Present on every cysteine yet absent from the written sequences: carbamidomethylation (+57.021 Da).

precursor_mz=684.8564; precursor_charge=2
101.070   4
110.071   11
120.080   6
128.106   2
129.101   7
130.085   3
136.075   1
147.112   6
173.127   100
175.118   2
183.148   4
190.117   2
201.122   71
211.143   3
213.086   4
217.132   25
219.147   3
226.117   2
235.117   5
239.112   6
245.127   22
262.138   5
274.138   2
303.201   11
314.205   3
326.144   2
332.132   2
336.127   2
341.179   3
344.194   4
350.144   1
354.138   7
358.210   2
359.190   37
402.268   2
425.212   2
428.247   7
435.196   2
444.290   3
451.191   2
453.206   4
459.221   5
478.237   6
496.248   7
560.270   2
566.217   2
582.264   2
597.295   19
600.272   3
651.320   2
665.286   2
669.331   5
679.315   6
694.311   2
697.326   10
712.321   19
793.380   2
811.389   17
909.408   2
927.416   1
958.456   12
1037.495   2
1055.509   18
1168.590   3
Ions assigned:
147.112	y_1 +K
262.138	y_2 +D
359.190	y_3 +P
496.248	y_4 +H
597.295	y_5 +T
712.321	y_6 +N[+0.9840]
811.389	y_7 +V
958.456	y_8 +F
1055.509	y_9 +P
1168.590	y_10 +L
201.122	b_2 +TV
314.205	b_3 +L
129.101	y_1-H2O
130.085	y_1-NH3
341.179	y_3-H2O
478.237	y_4-H2O
694.311	y_6-H2O
793.380	y_7-H2O
1037.495	y_9-H2O
173.127	a_2
183.148	int(LP-CO)
211.143	int(LP)
213.086	int(PD)
217.132	int(PF-CO)
235.117	int(HP)
239.112	int(TH)
245.127	int(PF)
336.127	int(N[+0.9840]TH-H2O)
344.194	int(PFV)
350.144	int(HPD)
354.138	int(N[+0.9840]TH)
358.210	int(LPF)
451.191	int(N[+0.9840]THP)
453.206	int(VN[+0.9840]TH)
459.221	int(PFVN[+0.9840])
560.270	int(PFVN[+0.9840]T)
697.326	int(PFVN[+0.9840]TH)
110.071	H immonium
120.080	F immonium
Call: TVLPFVN[+0.9840]THPDK
Est. probability: 90%
Formula: C63H97N15O19
Error: -7.5 ppm
Share of listed intensity explained: 87%
Cleavages seen: 10 of 11
Protein match: Integrin beta-2 (ITGB2, P05107)
Residues: 175-186
Species: Homo sapiens
Precursor neutral mass: 1367.698 Da

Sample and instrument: The analysed material came from Homo sapiens. Sample conditions: clinical group: histologically normal; time: adult; material: monocytes; extract: basic reversed-phase peptide fractionation; method: basic reversed-phase fractionation, LTQ Orbitrap Velos; fraction: 25. The peptides result from digestion with trypsin. Ion dissociation was performed by HCD.